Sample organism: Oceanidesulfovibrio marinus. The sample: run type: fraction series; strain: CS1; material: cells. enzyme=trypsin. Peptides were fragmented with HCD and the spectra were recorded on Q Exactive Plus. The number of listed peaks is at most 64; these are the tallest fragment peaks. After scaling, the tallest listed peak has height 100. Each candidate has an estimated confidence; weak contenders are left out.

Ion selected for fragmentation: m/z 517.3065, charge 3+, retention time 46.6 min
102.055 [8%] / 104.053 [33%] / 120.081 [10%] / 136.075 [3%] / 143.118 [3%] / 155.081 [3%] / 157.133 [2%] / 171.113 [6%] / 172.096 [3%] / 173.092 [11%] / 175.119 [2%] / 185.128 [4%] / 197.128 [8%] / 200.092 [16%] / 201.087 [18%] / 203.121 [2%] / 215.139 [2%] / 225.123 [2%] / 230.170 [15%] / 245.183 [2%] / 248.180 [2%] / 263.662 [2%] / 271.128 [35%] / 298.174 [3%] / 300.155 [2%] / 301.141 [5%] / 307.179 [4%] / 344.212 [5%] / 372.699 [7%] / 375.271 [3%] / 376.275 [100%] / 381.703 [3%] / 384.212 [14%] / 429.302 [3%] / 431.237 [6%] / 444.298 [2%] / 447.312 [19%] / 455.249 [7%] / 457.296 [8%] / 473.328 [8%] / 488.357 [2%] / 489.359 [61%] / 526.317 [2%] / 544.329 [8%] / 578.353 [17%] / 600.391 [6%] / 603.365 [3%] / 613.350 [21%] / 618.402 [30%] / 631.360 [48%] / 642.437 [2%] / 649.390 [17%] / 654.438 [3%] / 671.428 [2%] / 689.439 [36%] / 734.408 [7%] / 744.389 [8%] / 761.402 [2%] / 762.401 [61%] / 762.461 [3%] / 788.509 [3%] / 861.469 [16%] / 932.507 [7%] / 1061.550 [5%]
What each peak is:
y1: 376.275
y2: 489.359
y2 2+: 245.183
y3: 618.402
y4: 689.439
y5: 788.509
b1: 344.212
b2: 457.296
b3: 544.329
b4: 631.360
b5: 762.401
b6: 861.469
b7: 932.507
b8: 1061.550
y3-H2O: 600.391
y4-H2O: 671.428
b3-H2O: 526.317
b4-H2O: 613.350
b5-H2O: 744.389
a2: 429.302
a4: 603.365
a5: 734.408
internal-VA-CO: 143.118
internal-VA: 171.113
internal-AE-CO: 173.092
internal-AE: 201.087
internal-VAE: 300.155
imm(E): 102.055
imm(M): 104.053
cleaved tag: 230.170
Best candidate: [+229.1629]-NISSMVAELK[+229.1629] (confident, 99%)
Calculated mass: 1548.8951 Da; Error: +1.7 ppm; Matched intensity: 71%; Precursor neutral mass: 1548.898 Da; Order not shown by the fragments: none